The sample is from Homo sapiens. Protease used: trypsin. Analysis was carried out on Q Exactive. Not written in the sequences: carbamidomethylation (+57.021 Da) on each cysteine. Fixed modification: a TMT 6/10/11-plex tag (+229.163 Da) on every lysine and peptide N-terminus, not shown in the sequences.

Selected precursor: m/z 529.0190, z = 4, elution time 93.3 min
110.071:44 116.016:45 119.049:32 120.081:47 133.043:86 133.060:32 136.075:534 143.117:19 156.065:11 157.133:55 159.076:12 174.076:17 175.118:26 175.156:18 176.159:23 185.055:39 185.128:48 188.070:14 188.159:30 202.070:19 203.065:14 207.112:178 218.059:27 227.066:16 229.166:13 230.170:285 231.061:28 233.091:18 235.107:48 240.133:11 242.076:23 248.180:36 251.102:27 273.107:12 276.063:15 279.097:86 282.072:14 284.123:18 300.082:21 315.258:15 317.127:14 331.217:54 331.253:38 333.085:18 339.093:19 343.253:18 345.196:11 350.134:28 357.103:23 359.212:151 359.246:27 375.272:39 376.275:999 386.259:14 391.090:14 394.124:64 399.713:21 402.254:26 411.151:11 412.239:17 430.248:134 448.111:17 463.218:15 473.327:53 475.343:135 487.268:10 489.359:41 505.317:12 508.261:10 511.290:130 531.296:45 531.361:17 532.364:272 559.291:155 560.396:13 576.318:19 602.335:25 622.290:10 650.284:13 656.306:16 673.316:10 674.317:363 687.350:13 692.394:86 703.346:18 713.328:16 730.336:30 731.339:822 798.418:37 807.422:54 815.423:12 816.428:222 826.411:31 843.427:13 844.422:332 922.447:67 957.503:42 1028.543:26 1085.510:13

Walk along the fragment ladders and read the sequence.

From precursor m/z 529.0190 and charge 4+, the neutral mass comes to 2112.047 Da.

Start at 19.018 (water plus a proton) and follow the y series from the C-terminus:
y1 376.275: +357.257 = K(+229.16)
y2 475.343: +99.068 = V
y3 532.364: +57.021 = G
y4 692.394: +160.030 = C(+57.02)
y5 807.422: +115.028 = D
y6 922.447: +115.025 = D
y7 1085.510: +163.063 = Y
Last y -> MH+ (whole peptide): 1027.54 = an unread stretch

Start at 1.007 (a proton) and follow the b series from the N-terminus:
b1 359.212: +358.205 = E with the terminal +229.16
b2 430.248: +71.036 = A
b3 559.291: +129.043 = E
b4 674.317: +115.026 = D
b5 731.339: +57.022 = G
b6 844.422: +113.083 = L/I
b7 957.503: +113.081 = L/I
b8 1028.543: +71.040 = A

Match: EAEDGIIAYDDCGVK, calculated mass 2112.045 Da. Telling L from I takes more than these masses.

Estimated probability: 0.99
Assignments: imm. C(cam) = 133.043, imm. Y = 136.075, int(IA-CO) = 157.133, int(IA) = 185.128, int(DD-CO) = 203.065, int(AY-CO) = 207.112, int(CG) = 218.059, whole tag = 230.170, int(DD) = 231.061, int(AY) = 235.107, int(YD-CO) = 251.102, int(DC) = 276.063, int(YD) = 279.097, int(CGV) = 317.127, a(1) = 331.217, int(DCG) = 333.085, int(AYD) = 350.134, b(1) = 359.212, y(1)-NH3 = 359.246, y(1) = 376.275, int(DDC) = 391.090, int(YDD) = 394.124, a(2) = 402.254, b(2)-H2O = 412.239, b(2) = 430.248, int(DDCG) = 448.111, int(IAYD) = 463.218, y(2) = 475.343, a(3) = 531.296, y(3) = 532.364, b(3) = 559.291, b(4)-H2O = 656.306, b(4) = 674.317, y(4) = 692.394, a(5) = 703.346, b(5)-H2O = 713.328, b(5) = 731.339, y(5) = 807.422, a(6) = 816.428, b(6)-H2O = 826.411, b(6) = 844.422, y(6) = 922.447, b(7) = 957.503, b(8) = 1028.543, y(7) = 1085.510